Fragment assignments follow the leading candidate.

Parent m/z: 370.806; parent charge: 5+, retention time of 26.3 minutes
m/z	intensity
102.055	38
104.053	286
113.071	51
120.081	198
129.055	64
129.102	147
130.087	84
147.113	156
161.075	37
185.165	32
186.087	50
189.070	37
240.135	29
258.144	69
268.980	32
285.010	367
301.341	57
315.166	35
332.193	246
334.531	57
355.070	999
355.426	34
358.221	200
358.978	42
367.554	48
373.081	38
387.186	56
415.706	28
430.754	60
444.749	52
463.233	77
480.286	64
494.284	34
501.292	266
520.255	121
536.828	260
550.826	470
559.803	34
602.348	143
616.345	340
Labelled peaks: 147.113 [y1 +K], 332.193 [y3 +GQ], 463.233 [y4 +M], 520.255 [y5 +G], 501.292 [b9^2], 334.531 [b9^3], 550.826 [b10^2 +V], 367.554 [b10^3], 616.345 [b11^2 +M], 129.102 [y1-H2O], 130.087 [y1-NH3], 258.144 [y2-NH3], 315.166 [y3-NH3], 185.165 [a2], 161.075 [int(GM-CO)], 186.087 [int(QG)], 189.070 [int(GM)], 104.053 [imm M]
Candidates:
* IVGRPRHQGVMVGMGQK, 0.90
Monoisotopic mass: 1848.9927 Da
Explained intensity: 47%
Bonds covered: 7 of 16
Specificity: one end was not made by the enzyme
Stretches of unproven order: I1-G9, G15-Q16

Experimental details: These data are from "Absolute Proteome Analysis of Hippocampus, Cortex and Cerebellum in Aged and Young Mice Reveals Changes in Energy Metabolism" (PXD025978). Derived from Mus musculus. Sample conditions: strain: C57BL/10J; extract: SDS lysate, MED FASP LysC and trypsin digest. enzyme=trypsin. The measurements used Q Exactive HF as the mass spectrometer and HCD for fragmentation.